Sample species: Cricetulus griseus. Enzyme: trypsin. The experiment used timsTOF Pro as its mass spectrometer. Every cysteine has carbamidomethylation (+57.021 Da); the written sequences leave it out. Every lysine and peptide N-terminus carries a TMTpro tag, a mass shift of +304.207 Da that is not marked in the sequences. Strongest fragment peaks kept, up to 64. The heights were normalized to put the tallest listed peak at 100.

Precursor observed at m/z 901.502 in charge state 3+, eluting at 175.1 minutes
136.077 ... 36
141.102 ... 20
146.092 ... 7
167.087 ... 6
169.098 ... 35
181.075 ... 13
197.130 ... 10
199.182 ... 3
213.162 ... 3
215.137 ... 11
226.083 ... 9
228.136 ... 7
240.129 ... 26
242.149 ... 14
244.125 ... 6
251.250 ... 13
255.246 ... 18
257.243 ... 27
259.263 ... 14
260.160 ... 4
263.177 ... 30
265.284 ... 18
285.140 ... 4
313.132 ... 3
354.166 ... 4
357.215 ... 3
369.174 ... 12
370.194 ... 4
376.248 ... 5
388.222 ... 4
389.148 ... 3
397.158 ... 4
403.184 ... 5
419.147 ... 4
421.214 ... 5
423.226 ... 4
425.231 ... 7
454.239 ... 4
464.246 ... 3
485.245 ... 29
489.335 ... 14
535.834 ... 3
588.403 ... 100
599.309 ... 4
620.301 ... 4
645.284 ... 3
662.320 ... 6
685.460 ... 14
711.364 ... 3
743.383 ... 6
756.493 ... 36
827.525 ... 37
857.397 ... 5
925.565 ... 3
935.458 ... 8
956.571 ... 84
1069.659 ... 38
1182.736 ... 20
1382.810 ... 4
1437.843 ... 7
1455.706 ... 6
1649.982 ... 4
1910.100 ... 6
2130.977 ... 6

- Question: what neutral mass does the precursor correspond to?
  A neutral mass of 2701.484 Da follows from (m/z − 1.00728) × 3.

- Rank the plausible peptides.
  {"ALVPAAELLESGVINQELYQQL": 0.99}

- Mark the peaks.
  136.077 [immonium Y] | 141.102 [int PA-28] | 169.098 [int PA] | 197.130 [int VP] | 228.136 [int IN] | 242.149 [y2-18] | 260.160 [y2] | 357.215 [int SGVI] | 369.174 [int PAAE] | 376.248 [b1] | 388.222 [y3] | 489.335 [b2] | 588.403 [b3] | 685.460 [b4] | 756.493 [b5] | 827.525 [b6] | 956.571 [b7] | 1069.659 [b8] | 1182.736 [b9] | 1437.843 [b12-18] | 1649.982 [b14-18] | 1910.100 [b16]

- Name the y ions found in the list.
  y2 and y3.

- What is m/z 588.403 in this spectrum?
  Ion: b3. m/z: 588.403. Corresponds to the first 3 residues (ALV), charge 1+.

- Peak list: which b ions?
  b1, b2, b3, b4, b5, b6, b7, b8, b9 and b16.